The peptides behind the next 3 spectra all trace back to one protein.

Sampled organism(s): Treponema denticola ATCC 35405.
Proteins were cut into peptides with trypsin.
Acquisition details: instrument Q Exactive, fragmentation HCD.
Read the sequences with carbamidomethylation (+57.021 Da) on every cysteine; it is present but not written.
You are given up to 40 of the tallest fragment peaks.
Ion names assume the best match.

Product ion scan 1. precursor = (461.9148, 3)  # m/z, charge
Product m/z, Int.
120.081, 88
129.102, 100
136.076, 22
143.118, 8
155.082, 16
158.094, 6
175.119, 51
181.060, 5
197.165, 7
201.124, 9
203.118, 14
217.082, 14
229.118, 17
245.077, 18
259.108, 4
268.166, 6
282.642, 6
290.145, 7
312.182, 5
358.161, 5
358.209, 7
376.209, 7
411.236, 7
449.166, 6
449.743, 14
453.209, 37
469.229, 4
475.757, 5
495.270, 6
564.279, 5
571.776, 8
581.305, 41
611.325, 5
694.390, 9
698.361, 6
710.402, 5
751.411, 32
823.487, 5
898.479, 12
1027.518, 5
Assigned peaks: 175.119 -> y1 +R, 290.145 -> y2 +D, 453.209 -> y3 +Y, 581.305 -> y4 +K, 694.390 -> y5 +I, 751.411 -> y6 +G, 376.209 -> y6²⁺, 898.479 -> y7 +F, 449.743 -> y7²⁺, 1027.518 -> y8 +E, 571.776 -> y9²⁺ +D, 158.094 -> y1-NH3, 564.279 -> y4-NH3, 282.642 -> y4-NH3²⁺, 469.229 -> b4-NH3, 201.124 -> int. LD-CO, 217.082 -> int. DE-CO, 229.118 -> int. LD, 245.077 -> int. DE, 358.161 -> int. LDE, 449.166 -> int. DEFG, 120.081 -> immonium F, 136.076 -> immonium Y
Possible peptides:
#1 KLDEFGIKYDR, firm, 99%

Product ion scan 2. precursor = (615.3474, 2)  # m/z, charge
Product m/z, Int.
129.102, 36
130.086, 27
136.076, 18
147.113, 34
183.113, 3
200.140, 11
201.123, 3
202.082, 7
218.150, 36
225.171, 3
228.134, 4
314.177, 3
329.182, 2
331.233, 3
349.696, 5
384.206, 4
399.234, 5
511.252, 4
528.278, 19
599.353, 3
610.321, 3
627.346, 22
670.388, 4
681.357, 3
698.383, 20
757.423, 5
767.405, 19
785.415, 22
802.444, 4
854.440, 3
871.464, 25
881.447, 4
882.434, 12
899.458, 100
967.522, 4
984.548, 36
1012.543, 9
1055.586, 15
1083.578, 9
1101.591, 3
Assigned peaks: 147.113 -> y1 +K, 218.150 -> y2 +A, 331.233 -> y3 +I, 399.234 -> b3 +RIE, 528.278 -> b4 +E, 627.346 -> b5 +V, 314.177 -> b5²⁺, 698.383 -> b6 +A, 349.696 -> b6²⁺, 785.415 -> b7 +S, 899.458 -> b8 +N, 1012.543 -> b9 +I, 1083.578 -> b10 +A, 129.102 -> y1-H2O, 130.086 -> y1-NH3, 200.140 -> y2-H2O, 201.123 -> y2-NH3, 511.252 -> b4-NH3, 610.321 -> b5-NH3, 681.357 -> b6-NH3, 767.405 -> b7-H2O, 384.206 -> b7-H2O²⁺, 881.447 -> b8-H2O, 882.434 -> b8-NH3, 599.353 -> a5, 670.388 -> a6, 757.423 -> a7, 871.464 -> a8, 984.548 -> a9, 1055.586 -> a10, 202.082 -> int. SN, 228.134 -> int. NI
Possible peptides:
#1 RIEEVASNIAK, firm, 99%

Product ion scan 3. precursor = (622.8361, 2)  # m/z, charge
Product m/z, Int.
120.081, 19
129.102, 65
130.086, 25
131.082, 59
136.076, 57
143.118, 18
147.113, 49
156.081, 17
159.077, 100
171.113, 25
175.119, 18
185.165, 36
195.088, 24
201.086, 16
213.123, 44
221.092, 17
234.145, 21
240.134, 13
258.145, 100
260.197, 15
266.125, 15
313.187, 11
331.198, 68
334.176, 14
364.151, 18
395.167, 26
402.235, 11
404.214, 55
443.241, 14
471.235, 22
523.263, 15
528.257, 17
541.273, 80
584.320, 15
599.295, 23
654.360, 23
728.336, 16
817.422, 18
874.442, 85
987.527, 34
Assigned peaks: 147.113 -> y1 +K, 404.214 -> y4 +GAE, 541.273 -> y5 +H, 654.360 -> y6 +I, 817.422 -> y7 +Y, 874.442 -> y8 +G, 987.527 -> y9 +I, 159.077 -> b2 +SA, 258.145 -> b3 +V, 129.102 -> y1-H2O, 130.086 -> y1-NH3, 523.263 -> y5-H2O, 240.134 -> b3-H2O, 131.082 -> a2, 143.118 -> int. AV-CO, 171.113 -> int. AV, 195.088 -> int. HG, 201.086 -> int. AE, 221.092 -> int. GY, 266.125 -> int. HGA, 334.176 -> int. IGY, 395.167 -> int. HGAE, 471.235 -> int. GYIH, 136.076 -> immonium Y
Possible peptides:
#1 SAVIGYIHGAEK, firm, 99%

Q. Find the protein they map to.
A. Peptidase, M20/M25/M40 family (TDE_0654, Q73PZ1).

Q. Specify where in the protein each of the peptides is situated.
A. KLDEFGIKYDR (41-51), SAVIGYIHGAEK (56-67), RIEEVASNIAK (272-282).

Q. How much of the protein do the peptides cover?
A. 34 of 390 residues; coverage 9%.